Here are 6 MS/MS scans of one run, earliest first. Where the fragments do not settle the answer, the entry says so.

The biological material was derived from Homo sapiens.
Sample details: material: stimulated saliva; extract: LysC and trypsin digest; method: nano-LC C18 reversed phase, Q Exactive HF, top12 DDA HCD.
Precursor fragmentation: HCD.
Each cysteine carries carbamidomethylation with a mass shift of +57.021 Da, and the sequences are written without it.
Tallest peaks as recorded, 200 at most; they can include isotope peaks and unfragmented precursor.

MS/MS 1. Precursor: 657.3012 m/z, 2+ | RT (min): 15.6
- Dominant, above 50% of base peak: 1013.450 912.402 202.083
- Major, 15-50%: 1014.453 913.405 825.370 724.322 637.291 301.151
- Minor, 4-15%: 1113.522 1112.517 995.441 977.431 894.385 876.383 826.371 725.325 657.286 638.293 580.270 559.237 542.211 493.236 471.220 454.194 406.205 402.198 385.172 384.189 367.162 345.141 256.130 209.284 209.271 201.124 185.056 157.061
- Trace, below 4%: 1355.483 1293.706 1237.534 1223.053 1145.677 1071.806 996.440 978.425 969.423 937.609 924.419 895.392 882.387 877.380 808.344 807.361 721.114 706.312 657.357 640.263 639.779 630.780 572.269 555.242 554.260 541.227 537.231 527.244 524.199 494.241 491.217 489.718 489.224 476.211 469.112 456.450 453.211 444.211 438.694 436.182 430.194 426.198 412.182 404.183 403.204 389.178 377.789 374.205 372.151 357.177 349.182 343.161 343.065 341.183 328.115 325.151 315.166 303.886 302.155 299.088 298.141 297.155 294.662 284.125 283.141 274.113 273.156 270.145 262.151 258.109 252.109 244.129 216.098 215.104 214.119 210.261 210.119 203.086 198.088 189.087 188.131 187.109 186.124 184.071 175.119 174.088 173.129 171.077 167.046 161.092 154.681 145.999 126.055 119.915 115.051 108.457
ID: SNVTSTSGSSGSSR
ID confidence: 99%
Elemental formula: C48H84N18O25
Calculated monoisotopic mass: 1312.5855 Da
Assignments: internal TS-CO = 161.092, internal TS-H2O = 171.077, internal VT-CO = 173.129, a2 = 174.088, y1 = 175.119, b2-H2O = 184.071, b2-NH3 = 185.056, internal NV-CO = 186.124, internal TS = 189.087, internal VT = 201.124, b2 = 202.083, b2 isotope = 203.086, internal NV = 214.119, y2 = 262.151, a3 = 273.156, b3-H2O = 283.141, b3-NH3 = 284.125, internal NVT-H2O = 297.155, b3 = 301.151, b3 isotope = 302.155, internal NVT = 315.166, y3 = 349.182, a4 = 374.205, b4-H2O = 384.189, b4-NH3 = 385.172, y4-NH3 = 389.178, b4 = 402.198, b4 isotope = 403.204, y9-H2O 2+ = 404.183, y4 = 406.205, b5-H2O = 471.220, y5-NH3 = 476.211, y5 = 493.236, y5 isotope = 494.241, b6-H2O = 572.269, y6 = 580.270, y7 = 637.291, y7 isotope = 638.293, y8-H2O = 706.312, y8 = 724.322, y8 isotope = 725.325, y9-H2O = 807.361, y9-NH3 = 808.344, y9 = 825.370, y9 isotope = 826.371, y10-H2O = 894.385, y10-H2O isotope = 895.392, y10 = 912.402, y10 isotope = 913.405, y11-H2O = 995.441, y11-H2O isotope = 996.440, y11 = 1013.450, y11 isotope = 1014.453, y12 = 1112.517, y12 isotope = 1113.522

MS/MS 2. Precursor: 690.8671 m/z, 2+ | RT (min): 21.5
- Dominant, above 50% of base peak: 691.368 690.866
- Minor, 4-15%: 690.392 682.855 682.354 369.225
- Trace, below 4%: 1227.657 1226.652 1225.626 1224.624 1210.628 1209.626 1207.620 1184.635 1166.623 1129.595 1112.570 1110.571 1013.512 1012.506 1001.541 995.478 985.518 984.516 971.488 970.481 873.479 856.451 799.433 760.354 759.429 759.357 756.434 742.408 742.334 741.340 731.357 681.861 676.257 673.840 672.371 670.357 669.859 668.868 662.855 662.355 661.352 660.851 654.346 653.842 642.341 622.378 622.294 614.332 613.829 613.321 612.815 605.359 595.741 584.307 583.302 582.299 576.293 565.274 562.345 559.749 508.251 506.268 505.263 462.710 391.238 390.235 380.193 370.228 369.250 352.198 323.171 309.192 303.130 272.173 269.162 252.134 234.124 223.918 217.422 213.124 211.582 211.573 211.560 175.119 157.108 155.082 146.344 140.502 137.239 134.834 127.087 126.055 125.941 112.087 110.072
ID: GPPQQGGHPRPPR
ID confidence: 99%
Elemental formula: C59H93N23O16
Calculated monoisotopic mass: 1379.7171 Da
Assignments: Imm-H = 110.072, Imm-R-NH3 = 112.087, a2 = 127.087, b2 = 155.082, y1-H2O = 157.108, y1 = 175.119, b3-H2O = 234.124, b3 = 252.134, y2 = 272.173, internal PPQ = 323.171, y3-NH3 = 352.198, y3 = 369.225, y3 isotope = 370.228, b4 = 380.193, b5 = 508.251, b6 = 565.274, y11 2+ = 613.829, y11 2+ isotope = 614.332, b7 = 622.294, y5 = 622.378, y12-NH3 2+ = 653.842, y12-NH3 2+ isotope = 654.346, y12 2+ = 662.355, y12 2+ isotope = 662.855, parent-H2O 2+ = 681.861, parent-NH3 2+ = 682.354, parent-NH3 2+ isotope = 682.855, parent 2+ = 690.866, parent 2+ isotope = 691.368, a8 = 731.357, b8-H2O = 741.340, b8-NH3 = 742.334, y6-NH3 = 742.408, b8 = 759.357, b8 isotope = 760.354, y7-NH3 = 799.433, y8-NH3 = 856.451, y8 = 873.479, y9-NH3 = 984.516, y9-NH3 isotope = 985.518, b10-NH3 = 995.478, y9 = 1001.541, b10 = 1012.506, b10 isotope = 1013.512, y10-NH3 = 1112.570, y10 = 1129.595, y11-NH3 = 1209.626, y11-NH3 isotope = 1210.628, y11 = 1226.652, y11 isotope = 1227.657

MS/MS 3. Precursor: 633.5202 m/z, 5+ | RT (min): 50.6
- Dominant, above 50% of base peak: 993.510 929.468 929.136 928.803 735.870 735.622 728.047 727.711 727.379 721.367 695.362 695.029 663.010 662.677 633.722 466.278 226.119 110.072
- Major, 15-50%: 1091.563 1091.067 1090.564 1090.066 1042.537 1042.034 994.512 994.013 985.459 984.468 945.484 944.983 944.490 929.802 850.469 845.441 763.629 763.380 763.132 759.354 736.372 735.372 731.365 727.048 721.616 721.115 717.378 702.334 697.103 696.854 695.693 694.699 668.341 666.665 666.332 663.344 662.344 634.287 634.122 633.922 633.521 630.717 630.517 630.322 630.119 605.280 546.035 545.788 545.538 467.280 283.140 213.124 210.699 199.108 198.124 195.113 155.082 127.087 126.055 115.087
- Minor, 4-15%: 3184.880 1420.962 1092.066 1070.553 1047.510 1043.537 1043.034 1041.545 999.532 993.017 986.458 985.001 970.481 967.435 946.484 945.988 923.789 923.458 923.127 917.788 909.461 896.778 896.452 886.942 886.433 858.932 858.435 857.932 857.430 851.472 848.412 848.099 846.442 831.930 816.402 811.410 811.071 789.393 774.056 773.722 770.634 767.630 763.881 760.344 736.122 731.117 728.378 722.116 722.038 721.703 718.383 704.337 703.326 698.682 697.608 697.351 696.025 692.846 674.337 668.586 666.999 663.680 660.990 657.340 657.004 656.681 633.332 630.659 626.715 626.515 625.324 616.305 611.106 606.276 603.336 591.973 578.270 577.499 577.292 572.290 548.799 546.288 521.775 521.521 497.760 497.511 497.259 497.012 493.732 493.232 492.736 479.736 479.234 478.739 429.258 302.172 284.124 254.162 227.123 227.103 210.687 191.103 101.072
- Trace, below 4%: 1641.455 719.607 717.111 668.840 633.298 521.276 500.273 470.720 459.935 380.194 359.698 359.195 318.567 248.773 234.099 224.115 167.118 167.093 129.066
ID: PQGPPQQGGHPPPPQ(deam)GRPQGPPQQGGHPRPP
ID confidence: 80%
Other candidates: PQGPPQQGGHPPPPQGRPQ(deam)GPPQQGGHPRPP, probability 15%
Assignments, taking the likeliest candidate: Imm-Q = 101.072, Imm-H = 110.072, internal GP-CO = 127.087, internal GP = 155.082, y2-H2O = 195.113, a2 = 198.124, internal PQ(deam)-CO = 199.108, y2 = 213.124, b2 = 226.119, internal PQ(deam) = 227.103, b2 isotope = 227.123, internal RP = 254.162, b3 = 283.140, internal PQ(deam)G = 284.124, y5 2+ = 302.172, y7 2+ = 359.195, b4 = 380.194, y4 = 466.278, y4 isotope = 467.280, y9-NH3 2+ = 478.739, b10 2+ = 492.736, b17 3+ = 572.290, y5 = 603.336, internal PQQGGH = 605.280, parent-NH3 5+ = 630.119, y18 3+ = 630.322, y18 3+ isotope = 630.659, parent 5+ = 633.521, parent 5+ isotope = 633.722, parent 5+ 2nd isotope = 633.922, parent 5+ 3rd isotope = 634.122, y19 3+ = 662.677, y19 3+ isotope = 663.010, y19 3+ 2nd isotope = 663.344, y19 3+ 3rd isotope = 663.680, b20 3+ = 666.332, b20 3+ isotope = 666.665, b20 3+ 2nd isotope = 666.999, y13-NH3 2+ = 668.341, y13-NH3 2+ isotope = 668.840, y20 3+ = 695.029, y20 3+ isotope = 695.362, y20 3+ 2nd isotope = 695.693, y20 3+ 3rd isotope = 696.025, b21 3+ = 698.682, y7 = 717.378, y7 isotope = 718.383, y21 3+ = 727.379, y21 3+ isotope = 727.711, y21 3+ 2nd isotope = 728.047, y21 3+ 3rd isotope = 728.378, b23 3+ = 773.722, b23 3+ isotope = 774.056, y24 3+ = 811.071, y24 3+ isotope = 811.410, b24 3+ = 816.402, y16 2+ = 831.930, y8 = 845.441, y8 isotope = 846.442, b17 2+ = 857.932, b17 2+ isotope = 858.435, b17 2+ 2nd isotope = 858.932, y17 2+ = 896.452, y27 3+ = 928.803, y27 3+ isotope = 929.136, y27 3+ 2nd isotope = 929.468, y27 3+ 3rd isotope = 929.802, y18 2+ = 944.983, y18 2+ isotope = 945.484, y18 2+ 2nd isotope = 945.988, y18 2+ 3rd isotope = 946.484, b10-NH3 = 967.435, b19 2+ = 970.481, b10 = 984.468, y19-NH3 2+ = 985.001, y19 2+ = 993.510, y19 2+ isotope = 994.013, y19 2+ 2nd isotope = 994.512, y20 2+ = 1042.034, y20 2+ isotope = 1042.537, y20 2+ 2nd isotope = 1043.034, y20 2+ 3rd isotope = 1043.537, b21 2+ = 1047.510, y10 = 1070.553, y21 2+ = 1090.564, y21 2+ isotope = 1091.067, y21 2+ 2nd isotope = 1091.563, y21 2+ 3rd isotope = 1092.066

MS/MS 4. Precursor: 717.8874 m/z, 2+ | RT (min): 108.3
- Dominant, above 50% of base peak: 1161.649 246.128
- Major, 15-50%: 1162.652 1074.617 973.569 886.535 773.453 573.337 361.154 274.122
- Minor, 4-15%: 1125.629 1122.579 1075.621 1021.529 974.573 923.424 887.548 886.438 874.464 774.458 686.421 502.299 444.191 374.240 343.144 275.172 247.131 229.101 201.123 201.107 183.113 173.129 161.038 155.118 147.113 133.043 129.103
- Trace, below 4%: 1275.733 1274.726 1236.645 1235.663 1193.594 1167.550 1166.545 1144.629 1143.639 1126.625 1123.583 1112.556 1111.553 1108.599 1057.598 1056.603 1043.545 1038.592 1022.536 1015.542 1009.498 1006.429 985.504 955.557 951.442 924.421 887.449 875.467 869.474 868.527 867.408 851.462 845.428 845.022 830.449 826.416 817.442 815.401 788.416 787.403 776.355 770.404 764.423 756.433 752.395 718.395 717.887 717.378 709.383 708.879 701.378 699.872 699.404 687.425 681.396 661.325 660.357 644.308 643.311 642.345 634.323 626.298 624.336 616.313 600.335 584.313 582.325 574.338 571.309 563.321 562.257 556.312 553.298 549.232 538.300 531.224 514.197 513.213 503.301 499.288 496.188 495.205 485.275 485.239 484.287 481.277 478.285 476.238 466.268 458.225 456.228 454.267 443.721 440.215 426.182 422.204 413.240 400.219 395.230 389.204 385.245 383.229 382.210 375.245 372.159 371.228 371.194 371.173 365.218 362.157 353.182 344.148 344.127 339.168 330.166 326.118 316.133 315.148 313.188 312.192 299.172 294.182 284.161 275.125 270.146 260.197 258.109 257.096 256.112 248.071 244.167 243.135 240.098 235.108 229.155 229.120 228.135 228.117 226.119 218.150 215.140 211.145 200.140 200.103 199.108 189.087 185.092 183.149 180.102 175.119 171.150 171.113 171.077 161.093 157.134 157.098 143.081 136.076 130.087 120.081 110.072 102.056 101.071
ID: CLSTSLSLAQVGAK
ID confidence: 99%
Elemental formula: C60H107N17O21S
Calculated monoisotopic mass: 1433.7548 Da
Assignments: Imm-Q = 101.071, y1-H2O = 129.103, y1-NH3 = 130.087, a1 = 133.043, y1 = 147.113, internal VG = 157.098, internal ST-CO = 161.093, internal ST-H2O = 171.077, internal ST = 189.087, internal AQ = 200.103, y2-H2O = 200.140, y2-NH3 = 201.123, y2 = 218.150, internal QV = 228.135, a2 = 246.128, a2 isotope = 247.131, b2-H2O = 256.112, b2 = 274.122, b2 isotope = 275.125, y3 = 275.172, internal AQV = 299.172, internal LAQ = 313.188, b3-H2O = 343.144, b3-H2O isotope = 344.148, b3 = 361.154, b3 isotope = 362.157, y4 = 374.240, y4 isotope = 375.245, internal LSLA = 385.245, internal LSTS = 389.204, internal SLAQ = 400.219, b4-H2O = 444.191, y10-H2O 2+ = 478.285, y5-NH3 = 485.275, y5 = 502.299, y5 isotope = 503.301, b5-H2O = 531.224, b5 = 549.232, y6-NH3 = 556.312, y6 = 573.337, y6 isotope = 574.338, b6-H2O = 644.308, y7 = 686.421, y7 isotope = 687.425, parent-H2O 2+ = 708.879, parent-H2O 2+ isotope = 709.383, parent 2+ = 717.887, parent 2+ isotope = 718.395, y8-NH3 = 756.433, y8 = 773.453, y8 isotope = 774.458, y9-H2O = 868.527, y9 = 886.535, y10-H2O = 955.557, y10 = 973.569, y10 isotope = 974.573, y11-H2O = 1056.603, y11-H2O isotope = 1057.598, y11 = 1074.617, y11 isotope = 1075.621, y12-H2O = 1143.639, y12 = 1161.649, y12 isotope = 1162.652, y13 = 1274.726, y13 isotope = 1275.733

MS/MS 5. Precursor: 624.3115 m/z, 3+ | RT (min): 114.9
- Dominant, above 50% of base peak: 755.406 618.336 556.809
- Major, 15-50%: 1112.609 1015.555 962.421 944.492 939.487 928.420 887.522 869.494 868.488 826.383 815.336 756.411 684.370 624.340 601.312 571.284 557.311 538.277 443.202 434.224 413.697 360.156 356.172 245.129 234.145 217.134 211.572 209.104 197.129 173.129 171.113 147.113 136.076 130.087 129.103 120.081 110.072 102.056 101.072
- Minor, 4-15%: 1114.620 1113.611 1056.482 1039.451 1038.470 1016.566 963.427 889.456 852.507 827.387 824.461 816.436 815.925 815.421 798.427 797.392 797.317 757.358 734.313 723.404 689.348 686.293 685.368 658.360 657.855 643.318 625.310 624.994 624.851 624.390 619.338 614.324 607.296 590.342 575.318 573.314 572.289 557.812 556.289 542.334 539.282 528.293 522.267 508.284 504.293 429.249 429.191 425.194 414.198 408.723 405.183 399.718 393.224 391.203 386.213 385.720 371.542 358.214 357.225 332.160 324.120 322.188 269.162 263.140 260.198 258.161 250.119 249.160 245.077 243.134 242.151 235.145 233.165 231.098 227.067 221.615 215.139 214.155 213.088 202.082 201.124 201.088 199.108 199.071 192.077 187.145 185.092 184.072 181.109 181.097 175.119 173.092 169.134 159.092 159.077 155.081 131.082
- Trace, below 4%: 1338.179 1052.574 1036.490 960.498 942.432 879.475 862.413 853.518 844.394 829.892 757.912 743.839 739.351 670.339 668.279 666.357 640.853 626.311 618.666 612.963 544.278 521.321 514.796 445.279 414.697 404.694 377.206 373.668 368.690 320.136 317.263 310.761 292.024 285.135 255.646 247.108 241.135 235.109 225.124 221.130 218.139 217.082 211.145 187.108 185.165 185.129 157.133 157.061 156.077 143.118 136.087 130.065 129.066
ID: (ac)-ISNSAEDPFIAIHAESK
ID confidence: 99%
Elemental formula: C82H127N21O29
Calculated monoisotopic mass: 1869.9109 Da
Assignments: Imm-E = 102.056, Imm-H = 110.072, Imm-F = 120.081, y1-H2O = 129.103, y1-NH3 = 130.087, y1 = 147.113, y3-H2O 2+ = 173.092, y4-NH3 2+ = 209.104, a2 = 215.139, b2-H2O = 225.124, y2 = 234.145, b2 = 243.134, internal AIH = 322.188, internal PFI = 358.214, internal DPF = 360.156, internal AIHA = 393.224, internal PFIA = 429.249, y4 = 434.224, internal FIAI = 445.279, y9 2+ = 508.284, internal PFIAI = 542.334, y10 2+ = 556.809, y10 2+ isotope = 557.311, y10 2+ 2nd isotope = 557.812, y5 = 571.284, y5 isotope = 572.289, y11 2+ = 614.324, y6-H2O = 666.357, y6 = 684.370, y6 isotope = 685.368, y7 = 755.406, y7 isotope = 756.411, y8 = 868.488, y8 isotope = 869.494, y9 = 1015.555, y9 isotope = 1016.566, y10 = 1112.609, y10 isotope = 1113.611, y10 2nd isotope = 1114.620

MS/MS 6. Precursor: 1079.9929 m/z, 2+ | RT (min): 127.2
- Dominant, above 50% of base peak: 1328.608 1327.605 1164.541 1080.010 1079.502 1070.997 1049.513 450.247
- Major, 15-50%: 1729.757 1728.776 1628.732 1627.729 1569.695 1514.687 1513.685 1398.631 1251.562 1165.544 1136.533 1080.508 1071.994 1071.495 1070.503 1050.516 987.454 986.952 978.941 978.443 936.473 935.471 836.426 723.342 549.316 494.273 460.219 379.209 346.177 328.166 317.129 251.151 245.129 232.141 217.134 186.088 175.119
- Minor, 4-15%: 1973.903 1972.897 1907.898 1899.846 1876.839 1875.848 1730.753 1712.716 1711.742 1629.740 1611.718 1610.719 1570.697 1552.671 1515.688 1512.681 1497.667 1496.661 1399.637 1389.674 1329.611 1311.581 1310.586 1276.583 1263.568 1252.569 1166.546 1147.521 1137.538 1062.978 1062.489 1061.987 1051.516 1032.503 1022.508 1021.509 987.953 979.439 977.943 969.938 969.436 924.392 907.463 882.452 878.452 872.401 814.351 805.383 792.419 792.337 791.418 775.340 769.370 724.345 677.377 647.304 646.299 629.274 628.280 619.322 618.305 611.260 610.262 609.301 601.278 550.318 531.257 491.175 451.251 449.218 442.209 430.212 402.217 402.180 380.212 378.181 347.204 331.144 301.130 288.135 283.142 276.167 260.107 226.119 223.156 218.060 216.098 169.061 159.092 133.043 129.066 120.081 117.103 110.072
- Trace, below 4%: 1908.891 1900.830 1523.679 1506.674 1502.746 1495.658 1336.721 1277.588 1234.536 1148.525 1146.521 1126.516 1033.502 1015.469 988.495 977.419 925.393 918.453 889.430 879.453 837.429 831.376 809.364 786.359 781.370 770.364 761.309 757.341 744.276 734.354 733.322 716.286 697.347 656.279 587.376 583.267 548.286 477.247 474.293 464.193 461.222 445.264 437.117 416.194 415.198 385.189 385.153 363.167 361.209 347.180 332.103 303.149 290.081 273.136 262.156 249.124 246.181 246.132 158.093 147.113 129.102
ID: GQPFTNWYDNGSNQVAFGR at M+1
ID confidence: 90%
Elemental formula: C96H132N28O30
Calculated monoisotopic mass: 2156.9664 Da
Assignments: Imm-F = 120.081, a2 = 158.093, Imm-W = 159.092, b2-NH3 = 169.061, y1 = 175.119, b2 = 186.088, internal TN = 216.098, internal PF-CO = 217.134, internal QP = 226.119, y2 = 232.141, internal PF = 245.129, internal PF isotope = 246.132, internal FT = 249.124, internal NW-CO = 273.136, b3 = 283.142, internal NW = 301.130, internal PFT-H2O = 328.166, internal PFT = 346.177, internal PFT isotope = 347.180, internal FTN = 363.167, y3 = 379.209, y3 isotope = 380.212, internal TNW = 402.180, a4 = 402.217, b4 = 430.212, y4 = 450.247, y4 isotope = 451.251, internal PFTN = 460.219, internal PFTN isotope = 461.222, internal NWY = 464.193, b5 = 531.257, y5 = 549.316, y5 isotope = 550.318, b6-NH3 = 628.280, internal PFTNW = 646.299, internal PFTNW isotope = 647.304, y6 = 677.377, y13 2+ = 757.341, y7 = 791.418, y7 isotope = 792.419, internal PFTNWY = 809.364, b7-NH3 = 814.351, b7 = 831.376, y8 = 878.452, y8 isotope = 879.453, y9-NH3 = 918.453, y9 = 935.471, y9 isotope = 936.473, b8-NH3 = 977.419, y17-H2O 2+ = 977.943, y17-NH3 2+ = 978.443, y17-NH3 2+ isotope = 978.941, y17-NH3 2+ 2nd isotope = 979.439, y17 2+ = 986.952, y17 2+ isotope = 987.454, y17 2+ 2nd isotope = 987.953, y10 = 1049.513, y10 isotope = 1050.516, y10 2nd isotope = 1051.516, y11-H2O = 1146.521, y11-NH3 = 1147.521, y11-NH3 isotope = 1148.525, y11 = 1164.541, y11 isotope = 1165.544, y11 2nd isotope = 1166.546, y12-NH3 = 1310.586, y12-NH3 isotope = 1311.581, y12 = 1327.605, y12 isotope = 1328.608, y12 2nd isotope = 1329.611, y13-NH3 = 1496.661, y13-NH3 isotope = 1497.667, y13 = 1513.685, y13 isotope = 1514.687, y13 2nd isotope = 1515.688, y14 = 1627.729, y14 isotope = 1628.732, y14 2nd isotope = 1629.740, y15-NH3 = 1711.742, y15 = 1728.776, y16 = 1875.848, y16 isotope = 1876.839, y17 = 1972.897, y17 isotope = 1973.903